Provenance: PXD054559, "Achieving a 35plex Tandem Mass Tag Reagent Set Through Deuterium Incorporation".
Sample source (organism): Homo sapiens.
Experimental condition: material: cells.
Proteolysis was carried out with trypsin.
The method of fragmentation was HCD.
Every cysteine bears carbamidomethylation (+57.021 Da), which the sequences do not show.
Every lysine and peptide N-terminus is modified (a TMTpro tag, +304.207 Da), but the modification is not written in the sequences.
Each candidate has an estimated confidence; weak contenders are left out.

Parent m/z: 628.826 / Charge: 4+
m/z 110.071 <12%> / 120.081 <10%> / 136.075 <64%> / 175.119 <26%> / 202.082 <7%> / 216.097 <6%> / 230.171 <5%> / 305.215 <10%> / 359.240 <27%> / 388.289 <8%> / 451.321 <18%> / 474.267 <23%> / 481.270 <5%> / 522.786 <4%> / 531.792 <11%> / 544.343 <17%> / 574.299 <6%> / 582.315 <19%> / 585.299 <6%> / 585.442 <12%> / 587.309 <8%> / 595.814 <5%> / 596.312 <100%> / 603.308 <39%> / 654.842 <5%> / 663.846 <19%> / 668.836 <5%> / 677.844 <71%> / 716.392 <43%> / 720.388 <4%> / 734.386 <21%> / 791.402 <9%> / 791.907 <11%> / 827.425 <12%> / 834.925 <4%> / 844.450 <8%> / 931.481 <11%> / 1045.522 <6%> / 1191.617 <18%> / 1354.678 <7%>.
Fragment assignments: 175.119 is y1; 359.240 is y3; 474.267 is y4; 603.308 is y5; 716.392 is y6; 844.450 is y7; 931.481 is y8; 1045.522 is y9; 481.270 is b5 2+; 531.792 is b6 2+; 1191.617 is b7; 596.312 is b7 2+; 1354.678 is b8; 677.844 is b8 2+; 734.386 is b9 2+; 791.402 is b10 2+; 834.925 is b11 2+; 585.299 is y5-H2O; 827.425 is y7-NH3; 522.786 is b6-H2O 2+; 587.309 is b7-H2O 2+; 668.836 is b8-H2O 2+; 202.082 is int. NS; 216.097 is int. SQ; 136.075 is imm(Y); 305.215 is whole tag; 791.907 is b10 2+ M+1
Suggested sequence: RLEEETEYLNSQLEDAIR
ID confidence: secure, 99%
Modifications: only the fixed ones
Monoisotopic mass: 2511.2778 Da
Bond coverage: 12 of 17
Protein: Protein bicaudal D homolog 2 (BICD2, Q8TD16)
Protein positions: 214-231
Organism: Homo sapiens
Precursor neutral mass: 2511.275 Da
Order taken from the database: R1-E5, A16-I17